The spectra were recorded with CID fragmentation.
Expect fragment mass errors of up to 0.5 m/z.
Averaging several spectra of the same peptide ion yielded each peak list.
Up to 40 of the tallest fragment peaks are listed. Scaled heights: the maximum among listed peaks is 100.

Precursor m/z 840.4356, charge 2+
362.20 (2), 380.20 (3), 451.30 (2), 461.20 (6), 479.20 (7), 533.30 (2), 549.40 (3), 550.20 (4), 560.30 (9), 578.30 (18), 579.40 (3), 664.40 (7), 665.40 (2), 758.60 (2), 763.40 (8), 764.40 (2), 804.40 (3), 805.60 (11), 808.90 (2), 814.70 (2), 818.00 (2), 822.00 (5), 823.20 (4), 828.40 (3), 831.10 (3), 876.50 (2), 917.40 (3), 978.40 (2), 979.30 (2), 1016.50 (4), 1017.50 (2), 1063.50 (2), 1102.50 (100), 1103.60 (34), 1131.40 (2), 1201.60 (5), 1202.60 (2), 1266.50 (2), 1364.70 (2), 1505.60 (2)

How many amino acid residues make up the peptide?
14 residues long.

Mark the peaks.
{"549.40": "y4", "664.40": "y5", "763.40": "y6", "876.50": "y7", "1102.50": "y9", "1201.60": "y10", "479.20": "b4", "578.30": "b5", "804.40": "b7", "917.40": "b8", "1016.50": "b9", "461.20": "b4-18", "560.30": "b5-18", "550.20": "a5", "579.40": "b5 isotope", "665.40": "y5 isotope", "764.40": "y6 isotope", "1017.50": "b9 isotope", "1103.60": "y9 isotope", "1202.60": "y10 isotope"}

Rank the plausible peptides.
VSEYVPEIVDFVQR
How sure: very strong, 99%
Other contenders: none

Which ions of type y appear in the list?
y4, y5, y6, y7, y9 and y10.

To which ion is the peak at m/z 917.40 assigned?
The ion b8 accounts for m/z 917.40: the first 8 residues (VSEYVPEI), charge 1+.

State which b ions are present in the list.
b4, b5, b7, b8 and b9.